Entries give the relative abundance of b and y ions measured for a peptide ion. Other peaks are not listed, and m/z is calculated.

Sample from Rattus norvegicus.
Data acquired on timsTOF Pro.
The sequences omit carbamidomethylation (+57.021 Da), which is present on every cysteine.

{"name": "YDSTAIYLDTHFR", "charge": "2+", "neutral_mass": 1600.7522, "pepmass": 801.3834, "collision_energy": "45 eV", "data": [[788.405, 10000, "y6"], [560.294, 8140, "y4"], [459.246, 7207, "y3"], [675.321, 4651, "y5"], [951.468, 1550, "y7"], [1438.696, 1550, "y12"]]}

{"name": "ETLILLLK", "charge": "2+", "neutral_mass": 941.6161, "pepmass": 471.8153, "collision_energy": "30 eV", "data": [[599.449, 10000, "y5"], [486.365, 7847, "y4"], [260.197, 6597, "y2"], [712.533, 5693, "y6"], [373.281, 4167, "y3"], [813.581, 1597, "y7"]]}

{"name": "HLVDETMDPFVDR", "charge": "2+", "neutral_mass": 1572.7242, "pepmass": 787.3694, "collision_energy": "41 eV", "data": [[251.150, 10000, "b2"], [389.214, 7871, "y3"], [695.336, 7871, "b6"], [633.336, 7236, "y5"], [941.403, 6704, "b8"], [748.362, 5215, "y6"], [980.451, 4575, "y8"], [1109.493, 3403, "y9"]]}

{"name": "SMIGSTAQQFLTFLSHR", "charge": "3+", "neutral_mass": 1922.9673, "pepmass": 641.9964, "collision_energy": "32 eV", "data": [[219.080, 10000, "b2"], [312.178, 8828, "y2"], [437.251, 8306, "y7^2+"], [853.455, 7075, "y15^2+"], [638.844, 6958, "y10^2+"], [768.402, 6724, "y13^2+"], [724.886, 6025, "y12^2+"], [332.164, 5850, "b3"], [760.410, 5439, "y6"], [873.494, 5439, "y7"], [399.210, 5029, "y3"], [796.913, 4854, "y14^2+"], [1148.621, 4854, "y9"], [648.302, 4502, "b7"], [389.185, 4270, "b4"], [512.294, 3567, "y4"], [674.362, 3567, "y11^2+"], [1020.562, 3333, "y8"], [904.419, 2983, "b9"], [659.362, 2632, "y5"], [577.265, 585, "b6"], [1276.680, 526, "y10"]]}

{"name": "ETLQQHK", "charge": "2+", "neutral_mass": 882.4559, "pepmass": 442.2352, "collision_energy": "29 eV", "data": [[653.373, 10000, "y5"], [540.289, 6768, "y4"], [412.230, 2515, "y3"], [754.421, 2327, "y6"], [284.172, 2106, "y2"], [231.098, 831, "b2"], [600.299, 758, "b5"], [472.240, 558, "b4"], [737.358, 526, "b6"]]}

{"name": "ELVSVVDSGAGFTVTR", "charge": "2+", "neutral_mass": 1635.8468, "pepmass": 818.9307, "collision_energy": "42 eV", "data": [[429.234, 10000, "b4"], [680.373, 8291, "y6"], [528.303, 7280, "b5"], [808.431, 6582, "y8"], [1109.559, 5698, "y11"], [243.134, 5063, "b2"], [1010.490, 4810, "y10"], [895.463, 4746, "y9"], [342.202, 4558, "b3"], [1295.659, 3987, "y13"], [751.410, 3796, "y7"], [742.398, 3228, "b7"], [627.371, 3037, "b6"], [623.351, 2974, "y5"], [375.235, 2786, "y3"], [1394.727, 2722, "y14"], [1208.627, 2089, "y12"]]}

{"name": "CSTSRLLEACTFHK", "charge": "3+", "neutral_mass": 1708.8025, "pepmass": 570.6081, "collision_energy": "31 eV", "data": [[775.393, 10000, "y13^2+"], [382.181, 9434, "y6^2+"], [296.629, 7822, "b5^2+"], [349.118, 7256, "b3"], [705.335, 7256, "b6"], [474.234, 7178, "b8^2+"], [818.419, 7095, "b7"], [284.172, 6934, "y2"], [681.353, 6772, "y11^2+"], [637.837, 6450, "y10^2+"], [731.877, 5728, "y12^2+"], [592.251, 5566, "b5"], [892.398, 5566, "y7"], [692.318, 5161, "y5"], [532.288, 5000, "y4"], [248.070, 4597, "b2"], [431.240, 3467, "y3"], [353.171, 2822, "b6^2+"], [947.461, 2822, "b8"], [763.356, 2661, "y6"], [1018.499, 1613, "b9"]]}

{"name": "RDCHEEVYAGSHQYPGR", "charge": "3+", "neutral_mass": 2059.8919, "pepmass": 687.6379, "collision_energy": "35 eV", "data": [[580.743, 10000, "b9^2+"], [463.693, 7236, "b7^2+"], [414.159, 6914, "b6^2+"], [682.323, 6064, "y12^2+"], [620.315, 6011, "y5"], [609.254, 5957, "b10^2+"], [545.225, 5264, "b8^2+"], [617.802, 4734, "y11^2+"], [652.770, 4521, "b11^2+"], [721.299, 4255, "b12^2+"], [785.329, 3989, "b13^2+"], [1135.528, 3989, "y10"], [757.374, 3457, "y6"], [901.427, 3298, "y8"], [1234.596, 3245, "y11"], [492.257, 3137, "y4"], [569.225, 3086, "b4"], [972.465, 3032, "y9"], [1089.442, 2979, "b8"], [1160.479, 2925, "b9"], [698.267, 2712, "b5"], [329.193, 2607, "y3"], [568.268, 2607, "y10^2+"], [827.310, 2607, "b6"], [486.736, 2554, "y9^2+"], [844.406, 2288, "y7"], [926.378, 479, "b7"]]}

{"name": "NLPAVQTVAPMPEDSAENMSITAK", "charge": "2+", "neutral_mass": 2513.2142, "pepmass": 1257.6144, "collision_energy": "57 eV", "data": [[396.224, 10000, "b4"], [623.351, 6694, "b6"], [519.314, 6338, "y5"], [650.354, 5806, "y6"], [1550.752, 5444, "b15"], [893.440, 4106, "y8"], [495.293, 3840, "b5"], [823.467, 3750, "b8"], [1621.789, 3303, "b16"], [894.504, 3215, "b9"], [764.397, 2769, "y7"], [1051.509, 804, "y10"]]}

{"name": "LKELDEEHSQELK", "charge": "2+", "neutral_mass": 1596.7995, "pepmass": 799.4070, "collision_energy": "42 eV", "data": [[599.340, 10000, "b5"], [517.298, 9346, "y4"], [741.389, 7500, "y6"], [857.425, 7393, "b7"], [260.197, 6304, "y2"], [371.229, 5654, "b3"], [994.484, 5542, "b8"], [389.239, 5327, "y3"], [484.313, 5220, "b4"], [728.383, 5107, "b6"], [1209.575, 5000, "b10"], [1114.501, 4890, "y9"], [604.330, 4565, "y5"], [1081.516, 2500, "b9"], [1338.617, 2391, "b11"], [999.474, 2174, "y8"], [1451.701, 2065, "b12"], [1356.628, 1196, "y11"], [870.432, 1087, "y7"]]}

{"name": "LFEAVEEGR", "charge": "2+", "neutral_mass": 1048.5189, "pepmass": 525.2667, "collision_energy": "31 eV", "data": [[261.160, 10000, "b2"], [589.294, 10000, "y5"], [660.331, 9736, "y6"], [789.374, 8091, "y7"], [361.183, 5591, "y3"], [490.226, 5327, "y4"], [461.239, 5063, "b4"], [232.140, 4277, "y2"], [936.442, 3552, "y8"], [390.202, 2236, "b3"]]}

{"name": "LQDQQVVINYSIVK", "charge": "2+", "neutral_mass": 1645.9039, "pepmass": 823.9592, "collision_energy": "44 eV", "data": [[723.404, 10000, "y6"], [446.297, 8511, "y4"], [613.294, 7896, "b5"], [485.235, 7544, "b4"], [609.361, 7017, "y5"], [811.431, 6577, "b7"], [359.265, 6313, "y3"], [836.488, 6230, "y7"], [935.556, 5088, "y8"], [357.177, 4385, "b3"], [1038.558, 3948, "b9"], [712.362, 3772, "b6"], [1405.769, 3420, "y12"], [1034.625, 2544, "y9"], [1290.742, 2544, "y11"], [924.515, 2456, "b8"], [1162.683, 965, "y10"]]}

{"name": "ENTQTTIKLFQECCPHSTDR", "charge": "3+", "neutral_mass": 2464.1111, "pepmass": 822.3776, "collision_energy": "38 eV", "data": [[895.919, 10000, "y14^2+"], [946.443, 7051, "y15^2+"], [839.377, 6724, "y13^2+"], [1060.996, 6392, "y17^2+"], [615.284, 5903, "y5"], [996.967, 5820, "y16^2+"], [718.788, 4590, "y11^2+"], [478.226, 4343, "y4"], [1029.557, 4343, "b9"], [712.337, 4263, "y6"], [1111.520, 3853, "y18^2+"], [345.140, 3689, "b3"], [872.368, 3279, "y7"]]}